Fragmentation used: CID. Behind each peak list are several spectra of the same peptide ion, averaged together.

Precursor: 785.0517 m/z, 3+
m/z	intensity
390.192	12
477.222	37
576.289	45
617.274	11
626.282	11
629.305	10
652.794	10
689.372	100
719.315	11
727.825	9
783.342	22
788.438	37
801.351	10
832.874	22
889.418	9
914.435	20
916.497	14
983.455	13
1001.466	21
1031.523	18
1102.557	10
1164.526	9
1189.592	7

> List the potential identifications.
  KLEEEN(+0.98)GLSYSADQVLVSN(+0.98)GAK [0.99]

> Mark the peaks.
390.192 y_4; 477.222 y_5; 576.289 y_6; 617.274 b_11-H2O++; 626.282 b_11++; 629.305 b_5; 652.794 b_12-H2O++; 689.372 y_7; 719.315 b_13++; 783.342 b_14++; 788.438 y_8; 801.351 b_7; 832.874 b_15++; 889.418 b_16++; 914.435 b_8; 916.497 y_9; 983.455 b_9-H2O; 1001.466 b_9; 1031.523 y_10; 1102.557 y_11; 1164.526 b_10; 1189.592 y_12

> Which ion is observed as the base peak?
At m/z 689.372 the ion is y_7, which denotes the last 7 residues (LVSNGAK), charge 1+.

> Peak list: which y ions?
y4, y5, y6, y7, y8, y9, y10, y11 and y12.

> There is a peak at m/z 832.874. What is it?
Assignment for m/z 832.874: b_15++, i.e. the first 15 residues (KLEEENGLSYSADQV), charge 2+.